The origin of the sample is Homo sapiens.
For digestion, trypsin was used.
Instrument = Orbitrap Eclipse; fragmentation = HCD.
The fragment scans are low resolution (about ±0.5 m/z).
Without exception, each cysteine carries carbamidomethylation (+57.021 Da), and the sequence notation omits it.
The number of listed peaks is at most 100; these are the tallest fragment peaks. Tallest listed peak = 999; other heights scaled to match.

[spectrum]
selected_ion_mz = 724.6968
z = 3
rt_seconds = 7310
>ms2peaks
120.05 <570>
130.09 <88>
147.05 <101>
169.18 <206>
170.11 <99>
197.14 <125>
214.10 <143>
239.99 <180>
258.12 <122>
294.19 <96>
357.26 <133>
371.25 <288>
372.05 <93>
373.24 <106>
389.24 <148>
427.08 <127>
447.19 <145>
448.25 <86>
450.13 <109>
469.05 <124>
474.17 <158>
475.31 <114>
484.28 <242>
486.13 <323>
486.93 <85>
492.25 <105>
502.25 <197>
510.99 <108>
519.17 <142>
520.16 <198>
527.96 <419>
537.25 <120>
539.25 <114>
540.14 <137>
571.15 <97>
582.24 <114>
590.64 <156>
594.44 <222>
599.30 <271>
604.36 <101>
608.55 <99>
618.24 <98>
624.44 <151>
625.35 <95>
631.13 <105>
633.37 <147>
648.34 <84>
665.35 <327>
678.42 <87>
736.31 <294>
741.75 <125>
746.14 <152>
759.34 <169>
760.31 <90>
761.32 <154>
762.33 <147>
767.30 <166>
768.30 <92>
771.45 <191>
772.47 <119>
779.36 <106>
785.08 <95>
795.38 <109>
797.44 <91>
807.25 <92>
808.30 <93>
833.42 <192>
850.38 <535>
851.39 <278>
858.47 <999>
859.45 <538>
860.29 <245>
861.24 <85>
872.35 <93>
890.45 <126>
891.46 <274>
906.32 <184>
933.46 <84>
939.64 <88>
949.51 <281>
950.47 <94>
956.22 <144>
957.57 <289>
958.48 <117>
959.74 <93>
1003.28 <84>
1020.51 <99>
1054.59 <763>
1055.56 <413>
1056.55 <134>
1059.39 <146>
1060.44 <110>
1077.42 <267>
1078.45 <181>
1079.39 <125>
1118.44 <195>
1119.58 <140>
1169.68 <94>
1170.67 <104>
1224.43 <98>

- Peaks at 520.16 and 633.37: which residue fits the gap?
  The distance between the peaks is 113.21, which fits the residue mass of leucine or isoleucine (L/I), 113.08.

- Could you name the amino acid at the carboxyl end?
  K, lysine.

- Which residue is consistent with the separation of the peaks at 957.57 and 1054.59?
  The spacing comes out at 97.02. That corresponds to proline (P), residue mass 97.05.

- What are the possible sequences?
  MGMSIIEQLDPVSFSNYLK [confident, 99%]

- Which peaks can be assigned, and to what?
  120.05: imm. F | 130.09: y1-NH3 | 147.05: y1 | 492.25: a5 | 502.25: b5-H2O or b9^2+ | 520.16: b5 | 527.96: y9^2+ | 537.25: y4 | 608.55: b11^2+ | 624.44: y5 | 633.37: b6 | 771.45: y6 | 772.47: y6 isotope | 858.47: y7 | 859.45: y7 isotope | 890.45: b8 | 957.57: y8 | 958.48: y8 isotope | 1054.59: y9 | 1055.56: y9 isotope | 1169.68: y10

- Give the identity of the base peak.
  Peak at m/z 858.47, assigned y7: the last 7 residues (SFSNYLK), charge 1+.

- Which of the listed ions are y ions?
  y1, y4, y5, y6, y7, y8, y9 and y10.

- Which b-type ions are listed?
  b5, b6, b8 and b11.

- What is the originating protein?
  Protein MEMO1 (MEMO1, Q9Y316), residues 219 to 237.